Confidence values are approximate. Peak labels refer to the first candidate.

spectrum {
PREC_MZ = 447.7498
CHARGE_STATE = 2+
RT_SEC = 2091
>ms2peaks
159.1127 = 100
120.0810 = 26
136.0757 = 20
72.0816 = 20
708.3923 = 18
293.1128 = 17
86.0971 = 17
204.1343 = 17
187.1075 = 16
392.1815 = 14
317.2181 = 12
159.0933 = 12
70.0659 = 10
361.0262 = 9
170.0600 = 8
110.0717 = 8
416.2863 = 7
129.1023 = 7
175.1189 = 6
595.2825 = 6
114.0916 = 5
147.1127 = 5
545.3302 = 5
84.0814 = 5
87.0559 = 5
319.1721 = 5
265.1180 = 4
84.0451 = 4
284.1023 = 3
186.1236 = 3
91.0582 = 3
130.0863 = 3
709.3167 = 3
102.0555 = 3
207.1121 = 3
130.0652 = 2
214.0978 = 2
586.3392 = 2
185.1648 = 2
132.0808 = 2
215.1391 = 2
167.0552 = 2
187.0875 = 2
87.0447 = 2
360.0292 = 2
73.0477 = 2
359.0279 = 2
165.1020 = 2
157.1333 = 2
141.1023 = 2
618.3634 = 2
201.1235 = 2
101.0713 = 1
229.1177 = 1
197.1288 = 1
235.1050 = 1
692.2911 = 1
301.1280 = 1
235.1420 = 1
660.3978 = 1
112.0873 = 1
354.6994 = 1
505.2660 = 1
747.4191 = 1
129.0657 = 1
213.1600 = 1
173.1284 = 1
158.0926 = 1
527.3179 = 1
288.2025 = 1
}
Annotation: 147.11 y1; 204.13 y2; 317.22 y3; 416.29 y4; 545.33 y5; 708.39 y6; 354.70 y6^2; 187.11 b2; 129.10 y1-H2O; 130.09 y1-NH3; 186.12 y2-H2O; 527.32 y5-H2O; 159.11 a2; 185.16 VI-CO internal; 201.12 EV-CO internal; 213.16 VI internal; 229.12 EV internal; 265.12 YE-CO internal; 293.11 YE internal; 392.18 VYE internal; 505.27 YEVI internal; 72.08 imm. V; 84.05 imm. E-H2O; 84.08 imm. K-NH3; 86.10 imm. L/I; 102.06 imm. E; 136.08 imm. Y
Call: SVYEVIGK [0.99]
Mods: none | Elemental formula: C41H67N9O13 | Theoretical neutral mass: 893.4858 Da | Precursor mass error: -0.9 ppm | Backbone bonds with an ion: 6 of 7 | Neutral mass: 893.485 Da | Residues whose order the peaks leave open: S1-V2

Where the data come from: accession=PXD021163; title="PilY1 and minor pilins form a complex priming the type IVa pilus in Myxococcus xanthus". Sample source (organism): Myxococcus xanthus DK 1622. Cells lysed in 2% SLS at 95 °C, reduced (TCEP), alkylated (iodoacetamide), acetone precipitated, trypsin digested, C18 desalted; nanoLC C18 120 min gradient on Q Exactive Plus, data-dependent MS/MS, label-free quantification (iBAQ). Recorded for this sample: strain: DK1622 derivative. Proteins were proteolysed with trypsin.